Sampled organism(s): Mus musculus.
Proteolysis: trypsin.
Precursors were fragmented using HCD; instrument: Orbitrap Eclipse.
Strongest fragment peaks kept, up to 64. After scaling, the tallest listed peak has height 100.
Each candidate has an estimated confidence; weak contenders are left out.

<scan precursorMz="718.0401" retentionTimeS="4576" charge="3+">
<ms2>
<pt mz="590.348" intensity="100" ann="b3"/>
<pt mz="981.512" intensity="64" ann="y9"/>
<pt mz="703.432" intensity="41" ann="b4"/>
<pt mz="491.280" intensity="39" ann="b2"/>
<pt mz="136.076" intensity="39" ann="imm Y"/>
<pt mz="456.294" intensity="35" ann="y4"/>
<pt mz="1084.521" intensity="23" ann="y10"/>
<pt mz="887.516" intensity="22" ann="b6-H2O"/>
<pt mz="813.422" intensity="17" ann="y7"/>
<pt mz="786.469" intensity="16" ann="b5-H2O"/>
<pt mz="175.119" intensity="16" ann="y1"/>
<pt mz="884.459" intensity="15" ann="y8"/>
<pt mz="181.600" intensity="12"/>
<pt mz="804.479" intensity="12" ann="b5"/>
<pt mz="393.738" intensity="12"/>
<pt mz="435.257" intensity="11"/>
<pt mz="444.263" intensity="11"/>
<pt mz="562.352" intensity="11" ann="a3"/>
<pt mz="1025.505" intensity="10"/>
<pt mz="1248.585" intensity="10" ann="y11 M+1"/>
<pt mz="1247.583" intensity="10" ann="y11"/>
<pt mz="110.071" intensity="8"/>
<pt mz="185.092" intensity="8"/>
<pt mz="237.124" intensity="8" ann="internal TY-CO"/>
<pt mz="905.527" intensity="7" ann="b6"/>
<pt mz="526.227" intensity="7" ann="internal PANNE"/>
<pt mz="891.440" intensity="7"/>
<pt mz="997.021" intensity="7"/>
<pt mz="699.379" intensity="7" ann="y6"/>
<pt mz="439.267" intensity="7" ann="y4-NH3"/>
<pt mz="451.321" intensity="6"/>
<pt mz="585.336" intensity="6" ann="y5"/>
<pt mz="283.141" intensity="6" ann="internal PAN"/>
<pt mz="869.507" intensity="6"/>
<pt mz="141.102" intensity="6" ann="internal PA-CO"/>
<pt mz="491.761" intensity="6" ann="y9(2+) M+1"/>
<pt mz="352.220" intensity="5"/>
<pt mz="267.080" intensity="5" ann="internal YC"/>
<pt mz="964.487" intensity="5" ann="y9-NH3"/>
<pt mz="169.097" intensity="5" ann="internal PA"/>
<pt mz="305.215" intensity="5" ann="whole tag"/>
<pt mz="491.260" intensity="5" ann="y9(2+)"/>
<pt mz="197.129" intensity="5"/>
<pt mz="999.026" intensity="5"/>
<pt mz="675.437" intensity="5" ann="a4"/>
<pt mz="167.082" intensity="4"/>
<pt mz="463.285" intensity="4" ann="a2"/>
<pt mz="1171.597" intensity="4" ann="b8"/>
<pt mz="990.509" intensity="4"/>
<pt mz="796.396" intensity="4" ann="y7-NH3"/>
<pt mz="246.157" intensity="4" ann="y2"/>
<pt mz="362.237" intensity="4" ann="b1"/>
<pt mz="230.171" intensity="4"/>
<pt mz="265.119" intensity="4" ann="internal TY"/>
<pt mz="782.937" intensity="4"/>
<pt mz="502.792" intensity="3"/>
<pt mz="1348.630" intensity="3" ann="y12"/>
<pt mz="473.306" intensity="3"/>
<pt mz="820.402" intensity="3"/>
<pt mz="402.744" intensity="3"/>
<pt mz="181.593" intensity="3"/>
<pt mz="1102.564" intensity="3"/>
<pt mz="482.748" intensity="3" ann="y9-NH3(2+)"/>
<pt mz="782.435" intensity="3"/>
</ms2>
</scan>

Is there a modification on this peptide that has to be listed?
Yes. Present: a TMTpro tag on the N-terminus.

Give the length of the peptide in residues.
Residue count: 17.

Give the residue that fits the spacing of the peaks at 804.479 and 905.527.
Spacing 101.048 -> threonine (T), residue mass 101.048.

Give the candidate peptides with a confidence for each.
(tmtpro)-GEVITTYCPANNEPIAR, 0.99

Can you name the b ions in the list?
b1, b2, b3, b4, b5, b6 and b8.